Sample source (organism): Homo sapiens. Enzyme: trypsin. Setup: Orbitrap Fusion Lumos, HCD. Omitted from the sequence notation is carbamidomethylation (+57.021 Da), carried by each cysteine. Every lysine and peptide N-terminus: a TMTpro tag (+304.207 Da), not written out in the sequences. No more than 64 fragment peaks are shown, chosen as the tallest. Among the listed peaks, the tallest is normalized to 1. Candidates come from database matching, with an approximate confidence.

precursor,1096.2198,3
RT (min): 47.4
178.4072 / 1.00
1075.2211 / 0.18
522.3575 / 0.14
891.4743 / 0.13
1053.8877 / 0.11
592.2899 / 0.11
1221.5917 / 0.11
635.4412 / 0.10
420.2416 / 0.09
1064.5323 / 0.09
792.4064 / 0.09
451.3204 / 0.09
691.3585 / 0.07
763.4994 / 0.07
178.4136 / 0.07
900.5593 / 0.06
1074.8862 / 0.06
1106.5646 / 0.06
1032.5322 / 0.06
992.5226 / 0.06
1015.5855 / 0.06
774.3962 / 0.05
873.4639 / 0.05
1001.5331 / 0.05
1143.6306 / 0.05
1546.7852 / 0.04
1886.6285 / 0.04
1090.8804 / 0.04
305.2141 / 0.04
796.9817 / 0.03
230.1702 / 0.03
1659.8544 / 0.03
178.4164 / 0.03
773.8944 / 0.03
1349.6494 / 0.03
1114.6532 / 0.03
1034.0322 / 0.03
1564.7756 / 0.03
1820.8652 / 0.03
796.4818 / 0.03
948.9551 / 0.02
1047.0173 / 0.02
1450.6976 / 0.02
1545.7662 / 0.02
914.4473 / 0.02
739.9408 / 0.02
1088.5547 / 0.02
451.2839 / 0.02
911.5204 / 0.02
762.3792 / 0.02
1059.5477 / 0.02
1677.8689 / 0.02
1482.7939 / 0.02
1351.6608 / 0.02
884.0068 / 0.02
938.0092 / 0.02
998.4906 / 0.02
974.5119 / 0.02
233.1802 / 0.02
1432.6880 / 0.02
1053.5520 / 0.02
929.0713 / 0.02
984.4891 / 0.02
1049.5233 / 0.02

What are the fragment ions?
305.2141	whole tag
420.2416	b1
451.3204	y1
522.3575	y2
592.2899	b3
635.4412	y3
691.3585	b4
762.3792	y10²⁺
763.4994	y4
774.3962	b5-H2O
792.4064	b5
873.4639	b6-H2O
891.4743	b6
900.5593	y5
974.5119	b7-H2O
992.5226	b7
1015.5855	y6
1074.8862	prec-CH4SO³⁺
1075.2211	prec-CH4SO³⁺ 13C
1088.5547	b8-H2O
1106.5646	b8
1114.6532	y7
1221.5917	b9
1349.6494	b11
1432.6880	b12-H2O
1450.6976	b12
1545.7662	b13-H2O
1546.7852	y11-CH4SO
1659.8544	b14-NH3

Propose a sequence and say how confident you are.
DGDVTVTNDGATILSM[Oxidation]M[Oxidation]DVDHQIAK 99%

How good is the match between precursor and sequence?
The mass error is +0.7 ppm, as the calculated m/z is 1096.2191.

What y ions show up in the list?
y1, y2, y3, y4, y5, y6, y7 and y10.

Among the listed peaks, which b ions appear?
b1, b3, b4, b5, b6, b7, b8, b9, b11 and b12.

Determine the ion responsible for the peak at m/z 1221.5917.
mz=1221.5917; ion=b9; description=the first 9 residues (DGDVTVTND), charge 1+